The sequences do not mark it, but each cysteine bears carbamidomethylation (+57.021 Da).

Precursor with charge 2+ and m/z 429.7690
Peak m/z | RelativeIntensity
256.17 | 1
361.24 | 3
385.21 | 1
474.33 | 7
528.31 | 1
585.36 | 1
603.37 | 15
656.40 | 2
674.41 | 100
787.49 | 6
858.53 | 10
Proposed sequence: AIAEIK[hydroxyisobutyryl]K (confidence 0.85)
Mods: hydroxyisobutyrylation on K6 | Elemental formula: C39H71N9O12 | Monoisotopic mass: 857.5222 Da | Precursor error: +1.4 ppm | Intensity explained: 100% | Backbone bonds with an ion: 5 of 6 | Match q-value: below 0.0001 | Measured neutral mass: 857.523 Da | Order not fixed by the main ion series: K6-K7
What each peak is:
- b(3), 256.17
- y(2), 361.24
- b(4), 385.21
- y(3), 474.33
- internal AEIK[hydroxyisobutyryl], 528.31
- y(4)-H2O, 585.36
- y(4), 603.37
- y(5)-H2O, 656.40
- y(5), 674.41
- y(6), 787.49
- parent, 858.53

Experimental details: The sample was prepared from Mus musculus. Experimental condition: material: kidney. The proteins underwent trypsin digestion. MS instrument: timsTOF Pro. Note that fragments of known charge are reported as if singly charged.